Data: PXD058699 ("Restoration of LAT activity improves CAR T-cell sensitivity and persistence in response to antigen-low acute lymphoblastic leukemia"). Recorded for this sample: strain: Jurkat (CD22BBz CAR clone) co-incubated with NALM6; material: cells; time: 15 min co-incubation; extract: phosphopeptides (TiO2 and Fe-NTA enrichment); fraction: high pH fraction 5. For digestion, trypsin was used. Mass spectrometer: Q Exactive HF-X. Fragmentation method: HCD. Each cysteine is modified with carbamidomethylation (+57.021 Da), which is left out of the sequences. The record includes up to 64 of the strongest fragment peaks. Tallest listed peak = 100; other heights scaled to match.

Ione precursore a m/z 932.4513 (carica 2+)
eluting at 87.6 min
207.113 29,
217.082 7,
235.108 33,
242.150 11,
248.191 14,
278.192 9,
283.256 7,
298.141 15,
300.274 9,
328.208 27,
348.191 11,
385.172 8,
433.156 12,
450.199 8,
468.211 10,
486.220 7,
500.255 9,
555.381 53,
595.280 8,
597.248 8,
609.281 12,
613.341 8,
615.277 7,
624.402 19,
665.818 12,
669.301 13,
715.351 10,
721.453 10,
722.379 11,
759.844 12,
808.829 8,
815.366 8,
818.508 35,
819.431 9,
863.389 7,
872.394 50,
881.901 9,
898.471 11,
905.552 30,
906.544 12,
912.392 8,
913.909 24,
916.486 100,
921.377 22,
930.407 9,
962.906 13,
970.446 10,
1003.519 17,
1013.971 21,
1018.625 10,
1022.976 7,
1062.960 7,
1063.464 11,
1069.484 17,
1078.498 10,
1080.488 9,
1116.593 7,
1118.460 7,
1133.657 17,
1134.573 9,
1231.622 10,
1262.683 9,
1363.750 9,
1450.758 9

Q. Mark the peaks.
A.
- b2, 217.082
- y2, 248.191
- b3-18, 298.141
- b4-18, 385.172
- internal STED, 433.156
- b5-18, 486.220
- y5, 555.381
- y6-98, 624.402
- internal PPS[Phospho]PPL, 669.301
- y7-98, 721.453
- y6, 722.379
- y8-98, 818.508
- y7, 819.431
- y8-18, 898.471
- y8, 916.486
- b9-18, 930.407
- y9, 1003.519
- y10-98, 1018.625
- y10, 1116.593
- y11-98, 1133.657
- y11, 1231.622
- y12-98, 1262.683
- y13-98, 1363.750

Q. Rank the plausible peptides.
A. ESVSTEDLSPPS[Phospho]PPLPK[Label:2H(4)] (prob. 0.99)

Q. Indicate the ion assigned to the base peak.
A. m/z 916.486 is due to y8, that is, the last 8 residues (PPSPPLPK), charge 1+.